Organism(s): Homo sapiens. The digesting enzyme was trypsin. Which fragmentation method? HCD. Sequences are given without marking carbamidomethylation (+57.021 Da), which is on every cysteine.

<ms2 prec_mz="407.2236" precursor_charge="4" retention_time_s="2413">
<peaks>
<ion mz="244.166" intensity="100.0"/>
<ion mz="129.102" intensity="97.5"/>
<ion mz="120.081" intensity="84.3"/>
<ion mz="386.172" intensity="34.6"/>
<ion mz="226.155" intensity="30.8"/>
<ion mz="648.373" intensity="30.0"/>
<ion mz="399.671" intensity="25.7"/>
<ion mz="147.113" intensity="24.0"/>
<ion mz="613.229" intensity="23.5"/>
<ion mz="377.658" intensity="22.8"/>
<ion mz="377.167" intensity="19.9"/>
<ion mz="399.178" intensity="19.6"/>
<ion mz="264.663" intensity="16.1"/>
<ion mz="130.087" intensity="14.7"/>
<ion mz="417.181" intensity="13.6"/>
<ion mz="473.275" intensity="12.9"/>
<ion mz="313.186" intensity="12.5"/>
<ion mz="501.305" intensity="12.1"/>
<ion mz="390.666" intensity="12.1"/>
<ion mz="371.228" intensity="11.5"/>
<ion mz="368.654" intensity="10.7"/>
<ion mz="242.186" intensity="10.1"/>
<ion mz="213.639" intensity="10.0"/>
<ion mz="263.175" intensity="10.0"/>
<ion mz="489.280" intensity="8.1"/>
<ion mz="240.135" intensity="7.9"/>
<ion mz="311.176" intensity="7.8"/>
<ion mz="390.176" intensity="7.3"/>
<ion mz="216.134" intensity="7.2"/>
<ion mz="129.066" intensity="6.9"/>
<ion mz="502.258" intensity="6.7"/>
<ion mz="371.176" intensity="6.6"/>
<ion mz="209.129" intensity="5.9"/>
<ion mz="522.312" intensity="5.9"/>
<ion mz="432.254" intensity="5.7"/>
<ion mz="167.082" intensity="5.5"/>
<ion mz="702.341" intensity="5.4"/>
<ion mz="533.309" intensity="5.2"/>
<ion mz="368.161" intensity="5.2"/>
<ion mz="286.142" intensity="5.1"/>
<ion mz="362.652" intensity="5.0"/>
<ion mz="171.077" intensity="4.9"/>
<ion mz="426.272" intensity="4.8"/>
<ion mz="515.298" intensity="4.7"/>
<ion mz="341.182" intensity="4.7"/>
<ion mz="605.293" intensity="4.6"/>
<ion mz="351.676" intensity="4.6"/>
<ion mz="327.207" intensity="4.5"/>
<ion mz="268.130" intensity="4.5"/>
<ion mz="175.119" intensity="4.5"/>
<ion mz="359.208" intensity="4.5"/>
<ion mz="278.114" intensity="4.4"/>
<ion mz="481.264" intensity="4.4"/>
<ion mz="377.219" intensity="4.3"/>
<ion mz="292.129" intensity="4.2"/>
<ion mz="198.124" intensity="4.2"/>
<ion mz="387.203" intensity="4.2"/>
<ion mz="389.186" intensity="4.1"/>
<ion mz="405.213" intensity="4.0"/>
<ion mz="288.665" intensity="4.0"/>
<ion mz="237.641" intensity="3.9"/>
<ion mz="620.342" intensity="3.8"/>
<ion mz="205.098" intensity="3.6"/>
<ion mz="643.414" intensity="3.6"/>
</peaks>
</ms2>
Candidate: LKEMFNSKFGSIPK 0.99
Calculated mass: 1624.8647 Da | Mass error: +0.4 ppm | Taxon: Homo sapiens | Observed mass: 1624.865 Da
Assignments: y2 244.166 | y1-H2O 129.102 | imm F 120.081 | y2-H2O 226.155 | y6 648.373 | y1 147.113 | y1-NH3 130.087 | y5 501.305 | b3 371.228 | b2 242.186 | y4-H2O(2+) 213.639 | y9(2+) 489.280 | internal-KEM-H2O 371.176 | y8(2+) 432.254 | y4-H2O 426.272 | internal-FGS 292.129 | internal-KEM 389.186 | internal-FGSI 405.213